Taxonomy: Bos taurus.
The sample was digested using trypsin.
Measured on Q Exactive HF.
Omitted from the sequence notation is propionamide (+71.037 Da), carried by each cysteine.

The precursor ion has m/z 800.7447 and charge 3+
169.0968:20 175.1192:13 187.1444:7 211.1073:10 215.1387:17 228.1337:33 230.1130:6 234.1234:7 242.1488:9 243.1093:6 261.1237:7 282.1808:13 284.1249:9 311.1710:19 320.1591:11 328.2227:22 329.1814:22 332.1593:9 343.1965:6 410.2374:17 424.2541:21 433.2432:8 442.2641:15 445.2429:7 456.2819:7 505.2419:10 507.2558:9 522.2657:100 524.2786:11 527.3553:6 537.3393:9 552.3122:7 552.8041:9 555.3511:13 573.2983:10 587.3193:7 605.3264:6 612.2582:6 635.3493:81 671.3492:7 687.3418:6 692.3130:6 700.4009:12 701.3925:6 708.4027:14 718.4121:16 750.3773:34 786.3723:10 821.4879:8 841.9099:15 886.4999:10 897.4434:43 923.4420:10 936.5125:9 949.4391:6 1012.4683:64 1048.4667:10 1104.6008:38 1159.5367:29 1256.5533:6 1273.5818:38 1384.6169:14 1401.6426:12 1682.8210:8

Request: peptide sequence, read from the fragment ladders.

Precursor m/z 800.7447 at 3+ works out to 2399.212 Da neutral mass.

y-ion ladder, read starting at the C-terminus, from H2O plus a proton (19.018):
y1 175.1192: +156.1014 = R
y? 522.2657: +347.1465 = a gap that this step does not resolve
y? 635.3493: +113.0836 = L/I
y? 750.3773: +115.0280 = D
y? 897.4434: +147.0661 = F
y? 1012.4683: +115.0249 = D
y? 1159.5367: +147.0684 = F
y? 1273.5818: +114.0451 = N
y? 1401.6426: +128.0608 = Q
y? 1682.8210: +281.1784 = a gap that this step does not resolve
Interval from the last y ion to the full peptide (MH+): 717.40 = a gap that this step does not resolve

b ladder from the N-terminus, baseline proton = 1.007:
b2 228.1337: +227.1264 = a mass that would fit A + R, or L/I + N, or Q + V
b3 329.1814: +101.0477 = T
b4 442.2641: +113.0827 = L/I
b5 555.3511: +113.0870 = L/I
b6 718.4121: +163.0610 = Y
b8 886.4999: +168.0878 = a mass that would fit A + P

Given the precursor mass, the b ion at 886.4999 and the y ion at 1401.6426 break bonds that are 113.08 apart: L/I

These singly charged ions give only part of the sequence: [gap 227.1264]TLLY[gap 168.0878]LQNFDFDL[gap 347.1465]R. Any L could be I.

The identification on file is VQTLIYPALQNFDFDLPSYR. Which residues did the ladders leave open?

227.1264: VQ, 227.127 by calculation
168.0878: PA, 168.090 by calculation
347.1465: PSY, 347.148 by calculation
Total: 2399.216 Da calculated, 2399.212 Da from the precursor.

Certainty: confident
Fragment annotation: 169.0968 int(PA), 175.1192 y1+, 187.1444 int(TL-CO), 211.1073 b2-NH3+, 215.1387 int(TL), 228.1337 b2+, 230.1130 int(QT), 242.1488 int(LQ), 243.1093 int(QN), 261.1237 int(YP), 282.1808 int(PAL), 311.1710 b3-H2O+, 328.2227 int(TLI), 329.1814 b3+, 332.1593 int(YPA), 343.1965 int(QTL), 410.2374 int(PALQ), 424.2541 b4-H2O+, 442.2641 b4+, 445.2429 int(IYPA), 456.2819 int(QTLI), 505.2419 y4-NH3+, 522.2657 y4+, 524.2786 int(PALQN), 527.3553 a5+, 537.3393 b5-H2O+, 555.3511 b5+, 635.3493 y5+, 671.3492 int(PALQNF), 692.3130 y11-H2O++, 700.4009 b6-H2O+, 718.4121 b6+, 750.3773 y6+, 841.9099 y14++, 886.4999 b8+, 897.4434 y7+, 923.4420 y15++, 1012.4683 y8+, 1159.5367 y9+, 1256.5533 y10-NH3+, 1273.5818 y10+, 1384.6169 y11-NH3+, 1401.6426 y11+, 1682.8210 y14+